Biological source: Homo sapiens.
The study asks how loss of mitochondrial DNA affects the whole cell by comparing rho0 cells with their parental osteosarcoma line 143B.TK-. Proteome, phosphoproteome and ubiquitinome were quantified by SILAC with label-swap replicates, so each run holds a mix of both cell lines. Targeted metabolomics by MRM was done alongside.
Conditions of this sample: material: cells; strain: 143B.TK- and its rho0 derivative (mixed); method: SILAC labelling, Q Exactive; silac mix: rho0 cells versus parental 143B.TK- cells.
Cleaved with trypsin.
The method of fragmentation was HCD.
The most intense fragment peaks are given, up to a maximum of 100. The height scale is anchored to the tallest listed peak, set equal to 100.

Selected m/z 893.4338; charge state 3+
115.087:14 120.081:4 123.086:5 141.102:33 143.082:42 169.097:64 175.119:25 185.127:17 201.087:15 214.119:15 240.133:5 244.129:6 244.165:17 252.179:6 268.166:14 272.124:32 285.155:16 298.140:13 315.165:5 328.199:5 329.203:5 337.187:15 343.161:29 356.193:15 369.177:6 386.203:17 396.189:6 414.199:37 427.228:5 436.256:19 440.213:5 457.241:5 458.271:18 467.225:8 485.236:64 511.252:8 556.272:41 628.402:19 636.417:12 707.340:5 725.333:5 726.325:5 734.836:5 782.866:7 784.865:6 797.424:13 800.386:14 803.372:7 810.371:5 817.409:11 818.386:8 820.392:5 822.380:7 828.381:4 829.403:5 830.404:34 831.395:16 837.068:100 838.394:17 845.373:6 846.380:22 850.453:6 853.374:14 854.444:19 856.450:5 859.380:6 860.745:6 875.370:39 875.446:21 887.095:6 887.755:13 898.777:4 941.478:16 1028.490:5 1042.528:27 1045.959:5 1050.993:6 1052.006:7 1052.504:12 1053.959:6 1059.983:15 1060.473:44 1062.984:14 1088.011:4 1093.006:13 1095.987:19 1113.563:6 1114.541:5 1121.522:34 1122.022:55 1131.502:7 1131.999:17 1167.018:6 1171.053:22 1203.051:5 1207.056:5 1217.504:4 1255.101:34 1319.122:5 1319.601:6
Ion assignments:
- 141.102: a2
- 169.097: b2
- 175.119: y1
- 240.133: internal APA
- 268.166: internal PAV
- 285.155: y5-NH3 2+
- 337.187: b4
- 343.161: internal TSGP
- 436.256: b5
- 458.271: y4
- 782.866: b15 2+
- 797.424: y7
- 818.386: b16 2+
- 837.068: y24 3+
- 854.444: y8
- 860.745: y25 3+
- 887.095: p-H2O 3+
- 941.478: y9
- 1028.490: y19 2+
- 1042.528: y10
- 1093.006: y20 2+
- 1113.563: y11
- 1121.522: y21 2+
- 1122.022: y21 2+ 13C
- 1171.053: y22 2+
- 1255.101: y24 2+
What it could be:
1) PAPAVGEAEDKENQQATSGPNQPSVR at M+1	0.90
Molecular formula: C110H177N35O43 | Cleavages seen: 13 of 25 | Organism: Homo sapiens